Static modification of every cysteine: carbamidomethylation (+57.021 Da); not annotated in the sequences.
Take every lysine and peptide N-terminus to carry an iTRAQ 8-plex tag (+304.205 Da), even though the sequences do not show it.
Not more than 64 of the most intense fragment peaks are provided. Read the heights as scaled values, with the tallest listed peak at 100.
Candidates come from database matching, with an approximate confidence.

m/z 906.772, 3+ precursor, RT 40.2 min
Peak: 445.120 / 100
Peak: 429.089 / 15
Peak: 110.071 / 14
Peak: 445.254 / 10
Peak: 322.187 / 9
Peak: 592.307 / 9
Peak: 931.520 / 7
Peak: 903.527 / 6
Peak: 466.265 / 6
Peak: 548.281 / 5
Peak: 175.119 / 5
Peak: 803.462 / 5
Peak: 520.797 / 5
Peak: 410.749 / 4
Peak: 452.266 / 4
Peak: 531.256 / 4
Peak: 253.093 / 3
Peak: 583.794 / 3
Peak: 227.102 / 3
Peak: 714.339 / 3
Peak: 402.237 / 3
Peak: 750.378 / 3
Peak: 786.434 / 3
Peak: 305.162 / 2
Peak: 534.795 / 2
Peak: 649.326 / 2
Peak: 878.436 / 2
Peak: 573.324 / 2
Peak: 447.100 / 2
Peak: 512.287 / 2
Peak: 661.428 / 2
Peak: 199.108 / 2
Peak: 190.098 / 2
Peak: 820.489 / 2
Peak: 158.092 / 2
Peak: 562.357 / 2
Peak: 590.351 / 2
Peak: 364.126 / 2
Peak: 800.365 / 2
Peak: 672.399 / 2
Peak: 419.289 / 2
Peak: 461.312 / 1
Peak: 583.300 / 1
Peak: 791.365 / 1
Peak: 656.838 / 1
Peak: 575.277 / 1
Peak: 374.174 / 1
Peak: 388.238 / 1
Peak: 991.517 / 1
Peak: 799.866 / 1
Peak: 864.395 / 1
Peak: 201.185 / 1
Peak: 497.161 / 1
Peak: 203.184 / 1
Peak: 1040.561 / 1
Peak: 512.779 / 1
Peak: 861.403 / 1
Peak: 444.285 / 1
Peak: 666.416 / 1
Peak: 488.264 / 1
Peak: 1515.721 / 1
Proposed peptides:
1. REVNQHDEDGNELQTTPEFR (confident, 99%)
PTMs: only the fixed ones
Bond coverage: 16 of 19
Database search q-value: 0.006
Precursor neutral mass: 2717.294 Da
Stretches of unproven order: V3-N4, G10-N11, P17-E18
Peak identities: 110.071 is immonium H, 322.187 is y2, 592.307 is b7 2+, 931.520 is b5, 903.527 is a5, 466.265 is b5 2+, 548.281 is y4, 175.119 is y1, 803.462 is b4, 531.256 is y4-NH3, 583.794 is b7-NH3 2+, 714.339 is b9 2+, 402.237 is b4 2+, 750.378 is y6, 786.434 is b4-NH3, 305.162 is y2-NH3, 534.795 is b6 2+, 649.326 is y5, 878.436 is y7, 573.324 is b2-NH3, 661.428 is a3, 158.092 is y1-NH3, 562.357 is a2, 590.351 is b2, 800.365 is b11 2+ isotope, 672.399 is b3-NH3, 461.312 is b1, 583.300 is b7-H2O 2+, 791.365 is b11-NH3 2+, 656.838 is b8 2+, 374.174 is int. PEF, 991.517 is y8, 799.866 is b11 2+, 864.395 is b12 2+, 497.161 is int. HDED, 861.403 is y7-NH3

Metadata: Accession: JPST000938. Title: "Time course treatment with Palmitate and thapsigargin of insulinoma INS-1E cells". Sample organism: Rattus rattus. Experimental condition: material: INS-1E insulinoma cells; strain: INS-1E. The protein sample was treated with trypsin for digestion. The mass spectrometer used was LTQ Orbitrap Velos, with HCD as the fragmentation method.